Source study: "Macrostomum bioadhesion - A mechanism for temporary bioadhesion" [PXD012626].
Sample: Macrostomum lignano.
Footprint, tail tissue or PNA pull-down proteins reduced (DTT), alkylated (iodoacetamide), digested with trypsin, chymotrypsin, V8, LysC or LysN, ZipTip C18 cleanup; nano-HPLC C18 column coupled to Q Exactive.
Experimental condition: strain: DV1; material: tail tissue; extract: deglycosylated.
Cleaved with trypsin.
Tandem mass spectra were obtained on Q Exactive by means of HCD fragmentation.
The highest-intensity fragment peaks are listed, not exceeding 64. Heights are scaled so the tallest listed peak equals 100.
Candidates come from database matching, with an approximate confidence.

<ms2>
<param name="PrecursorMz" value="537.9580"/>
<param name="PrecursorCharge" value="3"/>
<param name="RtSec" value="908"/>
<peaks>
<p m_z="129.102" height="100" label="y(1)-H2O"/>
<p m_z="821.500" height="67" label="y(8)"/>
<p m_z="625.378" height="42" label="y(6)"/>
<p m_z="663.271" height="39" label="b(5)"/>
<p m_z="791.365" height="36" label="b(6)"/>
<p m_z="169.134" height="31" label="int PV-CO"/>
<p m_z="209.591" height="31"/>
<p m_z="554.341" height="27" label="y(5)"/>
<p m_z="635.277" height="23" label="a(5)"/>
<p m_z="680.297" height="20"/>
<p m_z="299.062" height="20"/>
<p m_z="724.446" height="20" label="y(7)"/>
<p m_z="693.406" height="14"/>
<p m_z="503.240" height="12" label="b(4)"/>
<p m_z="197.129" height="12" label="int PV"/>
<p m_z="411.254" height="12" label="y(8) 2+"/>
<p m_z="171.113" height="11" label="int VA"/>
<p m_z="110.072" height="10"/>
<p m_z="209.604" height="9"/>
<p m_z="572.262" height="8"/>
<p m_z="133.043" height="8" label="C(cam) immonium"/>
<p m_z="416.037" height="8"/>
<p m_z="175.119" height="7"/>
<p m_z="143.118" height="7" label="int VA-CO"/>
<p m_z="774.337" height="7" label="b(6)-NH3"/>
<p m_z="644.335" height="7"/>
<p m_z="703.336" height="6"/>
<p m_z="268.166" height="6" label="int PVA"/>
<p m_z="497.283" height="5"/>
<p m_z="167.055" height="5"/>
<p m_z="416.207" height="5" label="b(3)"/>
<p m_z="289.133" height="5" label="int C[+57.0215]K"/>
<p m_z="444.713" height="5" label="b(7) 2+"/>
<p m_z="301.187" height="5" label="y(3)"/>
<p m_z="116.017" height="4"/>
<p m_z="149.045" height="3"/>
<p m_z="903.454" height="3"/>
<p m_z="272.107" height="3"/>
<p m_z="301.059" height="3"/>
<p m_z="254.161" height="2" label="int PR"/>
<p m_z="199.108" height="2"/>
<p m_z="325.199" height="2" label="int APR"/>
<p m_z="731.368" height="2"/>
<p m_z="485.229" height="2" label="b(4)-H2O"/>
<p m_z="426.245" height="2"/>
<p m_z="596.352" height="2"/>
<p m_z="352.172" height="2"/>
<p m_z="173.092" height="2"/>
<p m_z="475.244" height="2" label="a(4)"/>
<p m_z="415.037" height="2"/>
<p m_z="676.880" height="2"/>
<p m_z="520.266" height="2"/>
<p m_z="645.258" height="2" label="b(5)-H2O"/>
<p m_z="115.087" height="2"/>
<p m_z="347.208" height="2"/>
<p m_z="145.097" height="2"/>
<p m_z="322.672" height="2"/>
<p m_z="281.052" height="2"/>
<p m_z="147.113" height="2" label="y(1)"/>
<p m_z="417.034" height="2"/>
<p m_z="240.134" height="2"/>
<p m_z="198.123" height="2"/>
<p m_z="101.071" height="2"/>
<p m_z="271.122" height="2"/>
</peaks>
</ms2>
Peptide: RVC[+57.0215]SC[+57.0215]KPVAPRPGK (secure)
Mods: carbamidomethylation on C3 and carbamidomethylation on C5
Mass error: +1.5 ppm
Explained intensity: 71%
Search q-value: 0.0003
Residues the ladder does not order: R1-C3, P10-R11, P12-G13